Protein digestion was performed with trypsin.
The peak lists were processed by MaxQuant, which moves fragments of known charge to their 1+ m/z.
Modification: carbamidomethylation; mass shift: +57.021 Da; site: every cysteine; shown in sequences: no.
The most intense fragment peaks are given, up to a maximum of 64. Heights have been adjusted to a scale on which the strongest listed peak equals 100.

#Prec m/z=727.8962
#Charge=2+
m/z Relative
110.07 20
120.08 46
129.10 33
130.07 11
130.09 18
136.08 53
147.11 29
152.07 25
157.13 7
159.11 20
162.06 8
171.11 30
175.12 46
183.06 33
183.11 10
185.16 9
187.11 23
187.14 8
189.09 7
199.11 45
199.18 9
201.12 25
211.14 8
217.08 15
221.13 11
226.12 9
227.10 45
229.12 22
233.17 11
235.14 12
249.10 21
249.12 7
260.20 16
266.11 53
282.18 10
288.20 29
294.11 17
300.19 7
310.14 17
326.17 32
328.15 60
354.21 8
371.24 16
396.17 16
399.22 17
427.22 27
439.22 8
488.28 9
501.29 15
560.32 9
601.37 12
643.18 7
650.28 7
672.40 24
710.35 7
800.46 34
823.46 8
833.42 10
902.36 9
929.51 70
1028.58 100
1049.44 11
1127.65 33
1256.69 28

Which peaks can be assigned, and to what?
{"171.11": "a2", "175.12": "y1", "199.11": "b2", "201.12": "internal EV-CO", "227.10": "internal PE", "229.12": "internal EV", "288.20": "y2", "310.14": "b3-H2O", "326.17": "internal PEV", "328.15": "b3", "399.22": "a4", "427.22": "b4", "488.28": "y4", "601.37": "y5", "672.40": "y6", "800.46": "y7", "929.51": "y8", "1028.58": "y9", "1127.65": "y10", "1256.69": "y11"}

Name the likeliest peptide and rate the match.
1. TPEVVEQALAELR | 99%

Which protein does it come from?
Clavesin-1-like (LOC118273547, A0A9R0DAU9, Spodoptera frugiperda), residues 43 to 55 (not unique: other genes encoding it, 1).

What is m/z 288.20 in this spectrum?
At m/z 288.20: y2, corresponding to the last 2 residues (LR), charge 1+.

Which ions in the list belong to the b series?
b2, b3 and b4.

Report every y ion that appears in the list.
y1, y2, y4, y5, y6, y7, y8, y9, y10 and y11.